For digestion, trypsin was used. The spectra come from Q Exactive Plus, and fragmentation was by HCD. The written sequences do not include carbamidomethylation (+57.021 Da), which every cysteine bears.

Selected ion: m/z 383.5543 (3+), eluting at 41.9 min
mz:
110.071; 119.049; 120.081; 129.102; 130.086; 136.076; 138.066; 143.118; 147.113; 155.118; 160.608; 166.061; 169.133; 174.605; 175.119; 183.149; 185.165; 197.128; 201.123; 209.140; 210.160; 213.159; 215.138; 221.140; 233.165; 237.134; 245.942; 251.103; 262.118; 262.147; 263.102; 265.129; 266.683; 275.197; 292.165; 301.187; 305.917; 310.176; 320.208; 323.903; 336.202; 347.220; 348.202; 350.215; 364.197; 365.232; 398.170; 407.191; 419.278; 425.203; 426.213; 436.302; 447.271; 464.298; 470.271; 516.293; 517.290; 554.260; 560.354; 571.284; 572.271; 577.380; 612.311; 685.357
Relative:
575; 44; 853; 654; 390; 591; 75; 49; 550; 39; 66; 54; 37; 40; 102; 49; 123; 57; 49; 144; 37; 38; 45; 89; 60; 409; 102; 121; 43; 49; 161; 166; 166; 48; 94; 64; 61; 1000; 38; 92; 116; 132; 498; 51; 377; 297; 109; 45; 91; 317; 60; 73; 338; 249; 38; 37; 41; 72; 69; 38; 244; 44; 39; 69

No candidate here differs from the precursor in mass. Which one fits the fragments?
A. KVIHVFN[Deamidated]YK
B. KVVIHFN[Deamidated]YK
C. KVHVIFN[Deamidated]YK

Option: C; peptide: KVHVIFN[Deamidated]YK. Matched b and y ions by option: 5 for A, 5 for B and 8 for C.

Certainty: 99%
What each peak is: 110.071: imm H; 120.081: imm F; 129.102: y1-H2O; 130.086: y1-NH3; 136.076: imm Y; 147.113: y1; 174.605: b3-NH3 2+; 185.165: int VI-CO; 209.140: int VH-CO; 210.160: b2-H2O; 213.159: int VI; 237.134: int VH; 262.147: y6 3+; 263.102: int FN[Deamidated]; 292.165: y2-H2O; 310.176: y2; 336.202: int VHV; 347.220: b3-H2O; 348.202: b3-NH3; 350.215: int HVI; 365.232: b3; 407.191: y3-H2O; 425.203: y3; 436.302: a4; 447.271: b4-NH3; 464.298: b4; 554.260: y4-H2O; 560.354: b5-NH3; 572.271: y4; 577.380: b5; 685.357: y5